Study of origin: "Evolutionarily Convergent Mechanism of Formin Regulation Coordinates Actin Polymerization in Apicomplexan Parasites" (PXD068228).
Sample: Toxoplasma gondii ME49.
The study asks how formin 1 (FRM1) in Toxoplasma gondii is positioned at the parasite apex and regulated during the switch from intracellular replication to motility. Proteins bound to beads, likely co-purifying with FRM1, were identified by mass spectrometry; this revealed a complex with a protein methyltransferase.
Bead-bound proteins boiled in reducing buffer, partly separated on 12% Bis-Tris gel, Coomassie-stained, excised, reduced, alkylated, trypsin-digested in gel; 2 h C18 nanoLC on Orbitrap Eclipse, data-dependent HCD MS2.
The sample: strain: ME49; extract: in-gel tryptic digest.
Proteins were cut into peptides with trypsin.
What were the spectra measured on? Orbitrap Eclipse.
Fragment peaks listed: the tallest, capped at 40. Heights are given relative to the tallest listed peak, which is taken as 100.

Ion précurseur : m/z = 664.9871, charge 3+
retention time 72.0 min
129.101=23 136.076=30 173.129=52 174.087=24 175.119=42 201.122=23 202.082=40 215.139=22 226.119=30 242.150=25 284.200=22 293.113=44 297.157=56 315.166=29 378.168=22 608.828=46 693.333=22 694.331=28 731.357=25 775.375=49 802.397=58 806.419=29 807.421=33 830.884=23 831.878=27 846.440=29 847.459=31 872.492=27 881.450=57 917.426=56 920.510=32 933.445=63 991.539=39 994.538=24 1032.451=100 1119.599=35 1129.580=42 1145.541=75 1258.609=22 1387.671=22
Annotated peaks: 175.119: y(1), 731.357: y(6), 802.397: y(7), 917.426: y(8), 1032.451: y(9), 1145.541: y(10), 1258.609: y(11), 1387.671: y(12), 694.331: y(12)^2+, 202.082: b(2), 315.166: b(3), 830.884: y(14)-H2O^2+, 297.157: b(3)-H2O, 174.087: a(2), 173.129: internal-SI-CO, 201.122: internal-SI, 242.150: internal-IQ, 293.113: internal-YE, 136.076: imm(Y)
Best match: NSIQYELLDDANTGHFR
Confidence: 0.99
Calculated mass: 1991.9337 Da
Protein: Leucine rich repeat-containing protein (TGME49_222660, S8GJQ0)
Protein positions: 1296-1312
Taxon: Toxoplasma gondii
Stretches of unproven order: N1-S2, Q4-Y5, N12-F16